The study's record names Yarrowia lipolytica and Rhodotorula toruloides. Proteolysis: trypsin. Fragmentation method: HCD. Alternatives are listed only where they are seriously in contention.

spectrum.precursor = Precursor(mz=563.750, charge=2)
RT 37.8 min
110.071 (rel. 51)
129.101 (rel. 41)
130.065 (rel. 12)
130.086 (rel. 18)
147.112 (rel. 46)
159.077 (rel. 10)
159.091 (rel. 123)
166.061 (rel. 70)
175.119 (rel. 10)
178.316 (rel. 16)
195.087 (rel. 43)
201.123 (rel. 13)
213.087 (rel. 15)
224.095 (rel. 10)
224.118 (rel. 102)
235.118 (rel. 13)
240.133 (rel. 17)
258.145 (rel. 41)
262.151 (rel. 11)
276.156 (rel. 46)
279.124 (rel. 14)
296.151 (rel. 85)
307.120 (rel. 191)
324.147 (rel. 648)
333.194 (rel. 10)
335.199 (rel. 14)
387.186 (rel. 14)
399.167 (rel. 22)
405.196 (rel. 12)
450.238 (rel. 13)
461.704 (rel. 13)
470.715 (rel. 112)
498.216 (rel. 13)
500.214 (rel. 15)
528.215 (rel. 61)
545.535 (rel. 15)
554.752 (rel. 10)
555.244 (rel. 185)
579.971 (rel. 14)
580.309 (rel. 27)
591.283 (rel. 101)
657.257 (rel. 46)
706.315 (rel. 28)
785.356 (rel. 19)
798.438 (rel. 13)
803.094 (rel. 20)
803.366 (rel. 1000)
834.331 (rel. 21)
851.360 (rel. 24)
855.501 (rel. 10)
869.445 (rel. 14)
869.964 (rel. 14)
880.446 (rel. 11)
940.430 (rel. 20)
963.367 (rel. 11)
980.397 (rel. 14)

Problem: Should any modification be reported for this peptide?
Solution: No, none.

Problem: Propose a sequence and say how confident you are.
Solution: WHPDWEEK - 0.99

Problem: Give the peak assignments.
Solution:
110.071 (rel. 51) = H immonium
129.101 (rel. 41) = n/a
130.065 (rel. 12) = n/a
130.086 (rel. 18) = y1-NH3
147.112 (rel. 46) = y1
159.077 (rel. 10) = n/a
159.091 (rel. 123) = W immonium
166.061 (rel. 70) = n/a
175.119 (rel. 10) = n/a
178.316 (rel. 16) = n/a
195.087 (rel. 43) = n/a
201.123 (rel. 13) = n/a
213.087 (rel. 15) = int PD
224.095 (rel. 10) = n/a
224.118 (rel. 102) = n/a
235.118 (rel. 13) = n/a
240.133 (rel. 17) = n/a
258.145 (rel. 41) = y2-H2O
262.151 (rel. 11) = n/a
276.156 (rel. 46) = y2
279.124 (rel. 14) = n/a
296.151 (rel. 85) = a2
307.120 (rel. 191) = n/a
324.147 (rel. 648) = b2
333.194 (rel. 10) = n/a
335.199 (rel. 14) = n/a
387.186 (rel. 14) = y3-H2O
399.167 (rel. 22) = int PDW
405.196 (rel. 12) = y3
450.238 (rel. 13) = n/a
461.704 (rel. 13) = y7-H2O++
470.715 (rel. 112) = y7++
498.216 (rel. 13) = n/a
500.214 (rel. 15) = n/a
528.215 (rel. 61) = int PDWE
545.535 (rel. 15) = n/a
554.752 (rel. 10) = precursor-H2O++
555.244 (rel. 185) = precursor-NH3++
579.971 (rel. 14) = n/a
580.309 (rel. 27) = n/a
591.283 (rel. 101) = y4
657.257 (rel. 46) = int PDWEE
706.315 (rel. 28) = y5
785.356 (rel. 19) = y6-H2O
798.438 (rel. 13) = n/a
803.094 (rel. 20) = n/a
803.366 (rel. 1000) = y6
834.331 (rel. 21) = n/a
851.360 (rel. 24) = b6
855.501 (rel. 10) = n/a
869.445 (rel. 14) = n/a
869.964 (rel. 14) = n/a
880.446 (rel. 11) = n/a
940.430 (rel. 20) = y7
963.367 (rel. 11) = n/a
980.397 (rel. 14) = b7

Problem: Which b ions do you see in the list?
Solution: b2, b6 and b7.

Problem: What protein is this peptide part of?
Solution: RHTO0S06e09032g1_1 (RHTO0S_06e09032g, A0A061AWM9, Rhodotorula toruloides), residues 280 to 287 (shared; other genes: 2).